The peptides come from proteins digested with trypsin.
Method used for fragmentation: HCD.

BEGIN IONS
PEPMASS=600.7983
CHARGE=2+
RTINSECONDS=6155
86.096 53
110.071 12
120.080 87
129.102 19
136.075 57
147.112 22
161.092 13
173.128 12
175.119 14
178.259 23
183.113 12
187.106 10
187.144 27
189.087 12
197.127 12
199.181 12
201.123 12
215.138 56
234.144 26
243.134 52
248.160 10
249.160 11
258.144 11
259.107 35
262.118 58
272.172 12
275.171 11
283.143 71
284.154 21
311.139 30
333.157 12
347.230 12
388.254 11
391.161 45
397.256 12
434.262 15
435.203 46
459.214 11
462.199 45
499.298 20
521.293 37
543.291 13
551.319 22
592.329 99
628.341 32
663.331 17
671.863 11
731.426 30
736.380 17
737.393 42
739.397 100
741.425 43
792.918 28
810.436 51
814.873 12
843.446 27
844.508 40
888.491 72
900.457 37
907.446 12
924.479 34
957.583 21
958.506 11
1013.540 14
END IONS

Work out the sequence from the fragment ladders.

Given a precursor m/z of 600.7983 and a charge of 2+, the neutral mass equals 1199.582 Da.

For the y series, read from the C-terminus and start from water plus a proton (19.018):
y1 147.112: +128.094 = K
y2 234.144: +87.032 = S
y3 347.230: +113.086 = L/I
y4 434.262: +87.032 = S
y5 521.293: +87.031 = S
y6 592.329: +71.036 = A
y7 739.397: +147.068 = F
y8 810.436: +71.039 = A
y9 924.479: +114.043 = N
Subtracting the last y ion from MH+: 276.11 = possibly E + F

b series, N-terminal end first, starting from the mass of a proton (1.007):
b? 391.161: +390.154 = an unresolved gap
b? 462.199: +71.038 = A

Combined: (276.11 Da)NAFASSLSK. These steps give only the mass of each gap. Leu and Ile weigh the same, so both are written L.

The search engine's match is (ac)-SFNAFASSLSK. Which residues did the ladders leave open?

276.11: (ac)-SF, 276.111 by calculation
Peptide mass: 1199.582 Da (calculated).

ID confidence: 99%
Labelled peaks: 147.112 = y1, 234.144 = y2, 347.230 = y3, 434.262 = y4, 521.293 = y5, 592.329 = y6, 739.397 = y7, 810.436 = y8, 924.479 = y9, 391.161 = b3, 462.199 = b4, 129.102 = y1-18, 907.446 = y9-17, 259.107 = b2-18, 333.157 = int(FNA), 86.096 = imm(L/I), 120.080 = imm(F)